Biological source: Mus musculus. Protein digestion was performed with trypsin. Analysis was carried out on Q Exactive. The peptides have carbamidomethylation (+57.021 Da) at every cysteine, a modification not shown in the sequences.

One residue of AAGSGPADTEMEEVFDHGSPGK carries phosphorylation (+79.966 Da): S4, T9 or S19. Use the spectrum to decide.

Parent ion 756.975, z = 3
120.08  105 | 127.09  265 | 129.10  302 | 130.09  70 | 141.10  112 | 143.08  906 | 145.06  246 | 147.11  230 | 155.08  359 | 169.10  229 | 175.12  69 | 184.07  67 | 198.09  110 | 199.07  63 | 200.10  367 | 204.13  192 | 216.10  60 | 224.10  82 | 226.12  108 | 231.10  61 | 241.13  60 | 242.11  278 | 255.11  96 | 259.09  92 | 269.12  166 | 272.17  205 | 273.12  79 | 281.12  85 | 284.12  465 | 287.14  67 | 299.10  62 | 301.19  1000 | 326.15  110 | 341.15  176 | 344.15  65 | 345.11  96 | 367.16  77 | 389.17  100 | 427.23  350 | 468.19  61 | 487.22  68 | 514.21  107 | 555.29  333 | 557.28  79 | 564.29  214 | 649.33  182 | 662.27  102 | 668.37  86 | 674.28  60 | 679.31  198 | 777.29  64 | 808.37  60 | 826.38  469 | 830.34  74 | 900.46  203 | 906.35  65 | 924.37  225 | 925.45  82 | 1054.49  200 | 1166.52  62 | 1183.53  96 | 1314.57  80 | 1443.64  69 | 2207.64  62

What is seen for y6 at 662.27, y7 at 777.29 and y8 at 924.37 fits S19 and does not fit T9. The assignment to S19 agrees with b4 at 287.14, y6 at 662.27 and y8 at 924.37, while the assignment to S4 does not. Site: S19. Peptide: AAGSGPADTEMEEVFDHGS[Phospho]PGK.

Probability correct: 99%
Assignments: 120.08 [immonium F]; 127.09 [internal-GP-CO]; 129.10 [y1-H2O]; 130.09 [y1-NH3]; 141.10 [internal-PA-CO]; 143.08 [b2]; 145.06 [internal-GS]; 147.11 [y1]; 155.08 [internal-GP]; 169.10 [internal-PA]; 198.09 [internal-AGS-H2O]; 200.10 [b3]; 204.13 [y2]; 216.10 [internal-AGS]; 224.10 [internal-SGP-H2O]; 226.12 [internal-GPA]; 231.10 [internal-TE]; 242.11 [internal-SGP]; 259.09 [internal-EE]; 269.12 [b4-H2O]; 273.12 [internal-AGSG]; 284.12 [internal-PAD]; 287.14 [b4]; 301.19 [y3]; 326.15 [b5-H2O]; 341.15 [internal-GPAD]; 344.15 [b5]; 427.23 [y5-H3PO4]; 468.19 [y4]; 514.21 [internal-PADTE]; 564.29 [y6-H3PO4]; 662.27 [y6]; 679.31 [y7-H3PO4]; 777.29 [y7]; 826.38 [y8-H3PO4]; 906.35 [y8-H2O]; 924.37 [y8]; 925.45 [y9-H3PO4]; 1054.49 [y10-H3PO4]; 1183.53 [y11-H3PO4]; 1314.57 [y12-H3PO4]